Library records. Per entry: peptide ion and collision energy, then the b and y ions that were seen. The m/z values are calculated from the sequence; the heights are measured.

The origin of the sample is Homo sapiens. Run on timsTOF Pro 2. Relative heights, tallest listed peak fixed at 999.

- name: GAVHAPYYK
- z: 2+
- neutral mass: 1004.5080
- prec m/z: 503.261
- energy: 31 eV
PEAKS
310.18  178 <y2>
365.19  301 <b4>
436.23  790 <b5>
473.24  219 <y3>
533.28  138 <b6>
570.29  999 <y4>
641.33  398 <y5>
696.35  352 <b7>
778.39  336 <y6>
859.41  107 <b8>

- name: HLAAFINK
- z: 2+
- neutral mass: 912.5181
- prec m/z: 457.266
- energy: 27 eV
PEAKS
251.15  999 <b2>
261.16  364 <y2>
322.19  399 <b3>
374.24  173 <y3>
393.22  699 <b4>
521.31  133 <y4>
540.29  456 <b5>
592.35  214 <y5>
653.38  473 <b6>
663.38  167 <y6>
767.42  133 <b7>
776.47  300 <y7>

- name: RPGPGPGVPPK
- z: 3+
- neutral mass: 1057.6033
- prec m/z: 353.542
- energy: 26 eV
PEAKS
244.17  693 <y2>
249.16  836 <y5^2>
254.16  836 <b2>
311.18  918 <b3>
326.19  469 <y7^2>
341.22  979 <y3>
359.70  979 <b8^2>
594.36  999 <y6>